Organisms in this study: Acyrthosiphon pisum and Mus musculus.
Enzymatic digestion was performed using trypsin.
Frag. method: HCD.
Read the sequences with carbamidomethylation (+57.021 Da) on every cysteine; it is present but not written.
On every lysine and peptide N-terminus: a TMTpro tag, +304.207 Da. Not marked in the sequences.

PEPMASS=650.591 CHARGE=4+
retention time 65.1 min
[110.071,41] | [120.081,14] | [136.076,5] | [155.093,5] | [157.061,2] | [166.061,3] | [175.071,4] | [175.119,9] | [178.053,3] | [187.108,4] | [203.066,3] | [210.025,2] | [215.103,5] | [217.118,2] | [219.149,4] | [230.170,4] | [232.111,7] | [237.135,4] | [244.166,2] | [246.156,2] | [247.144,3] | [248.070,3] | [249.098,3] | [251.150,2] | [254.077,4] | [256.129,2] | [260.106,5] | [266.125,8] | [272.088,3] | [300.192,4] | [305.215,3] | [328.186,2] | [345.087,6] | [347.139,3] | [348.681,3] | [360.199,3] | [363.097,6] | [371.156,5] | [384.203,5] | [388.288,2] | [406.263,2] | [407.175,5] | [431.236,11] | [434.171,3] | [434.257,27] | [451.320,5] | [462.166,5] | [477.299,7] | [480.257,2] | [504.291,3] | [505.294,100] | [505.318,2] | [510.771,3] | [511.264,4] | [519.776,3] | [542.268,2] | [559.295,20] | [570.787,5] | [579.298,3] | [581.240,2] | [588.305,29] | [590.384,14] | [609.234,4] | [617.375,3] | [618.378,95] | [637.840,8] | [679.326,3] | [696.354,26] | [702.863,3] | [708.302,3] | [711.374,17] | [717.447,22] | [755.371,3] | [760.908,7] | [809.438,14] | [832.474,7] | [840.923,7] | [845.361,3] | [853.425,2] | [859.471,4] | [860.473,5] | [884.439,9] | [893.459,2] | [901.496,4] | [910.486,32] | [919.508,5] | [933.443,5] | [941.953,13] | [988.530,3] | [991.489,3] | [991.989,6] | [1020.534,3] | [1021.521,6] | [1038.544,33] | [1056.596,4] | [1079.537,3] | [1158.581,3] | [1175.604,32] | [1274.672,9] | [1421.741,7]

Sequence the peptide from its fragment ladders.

The precursor ion (m/z 650.591, charge 4+) has a neutral mass of 2598.335 Da.

y series | from C-terminus | start H2O + H+ (19.018):
y1 175.119: +156.101 = R
y2 246.156: +71.037 = A
y3 360.199: +114.043 = N
y4 431.236: +71.037 = A
y5 559.295: +128.059 = Q
y6 696.354: +137.059 = H
y7 809.438: +113.084 = L/I
y8 910.486: +101.048 = T
y9 1038.544: +128.058 = Q
y10 1175.604: +137.060 = H
y11 1274.672: +99.068 = V
y12 1421.741: +147.069 = F
Beyond the last y ion, up to the whole peptide (MH+): 1177.60 = unidentified residues

b-ion ladder, read starting at the N-terminus, from a single proton (1.007):
b1 434.257: +433.250 = E with the terminal +304.21
b2 505.294: +71.037 = A
b3 618.378: +113.084 = L/I
b4 717.447: +99.069 = V
b5 832.474: +115.027 = maybe D
b6 919.508: +87.034 = S
b7 1079.537: +160.029 = C(+57.02)

From b 1079.537, y 1421.741 and the neutral mass: 99.07 = V

From these steps alone: EALV[115.027 Da]SCVFVHQTLHQANAR. Read L as L or I.

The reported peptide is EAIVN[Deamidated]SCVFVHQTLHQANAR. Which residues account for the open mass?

- N[Deamidated]: calculated 115.027, observed 115.027
The whole peptide comes to 2598.330 Da, against 2598.335 measured.

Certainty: 99%
Identified fragments:
- b2, 505.29
- b3, 618.38
- imm. H, 110.07
- y9, 1038.54
- y8, 910.49
- y10, 1175.60
- y10++, 588.31
- b1, 434.26
- y6, 696.35
- b4, 717.45
- y5, 559.30
- y12++, 711.37
- a3, 590.38
- imm. F, 120.08
- y7, 809.44
- y16++, 941.95
- y4, 431.24
- y15++, 884.44
- y11, 1274.67
- y1, 175.12
- y11++, 637.84
- int(HQ), 266.13
- int(CV-CO), 232.11
- y12, 1421.74
- y13++, 760.91
- a2, 477.30
- y14++, 840.92
- b5, 832.47
- y9-NH3, 1021.52
- int(N[Deamidated]SC-H2O), 345.09
- int(N[Deamidated]SC), 363.10
- y17++ 13C, 991.99
- int(FVH), 384.20
- b6, 919.51
- int(VN[Deamidated]SC), 462.17
- int(VN[Deamidated]), 215.10
- y16-NH3++, 933.44
- int(CV), 260.11
- int(CVF), 407.18
- int(N[Deamidated]S-CO), 175.07
- int(VN[Deamidated]-CO), 187.11
- int(VH), 237.14
- int(VF-CO), 219.15
- b6-H2O, 901.50
- y9-NH3++, 511.26
- y10-NH3, 1158.58
- tag ion, 305.22
- y17++, 991.49
- int(SC), 248.07
- y6++, 348.68
- y3, 360.20
- int(SCV), 347.14
- b7, 1079.54
- y12-NH3++, 702.86
- y10-H2O++, 579.30
- y9++, 519.78
- int(N[Deamidated]S), 203.07
- y9-H2O, 1020.53
- y9-H2O++, 510.77
- y6-NH3, 679.33
- int(VF), 247.14
- y5-NH3, 542.27
- int(HQTL), 480.26
- y2, 246.16
- a1, 406.26
- int(LH), 251.15
- y8-NH3, 893.46
- int(IVN[Deamidated]), 328.19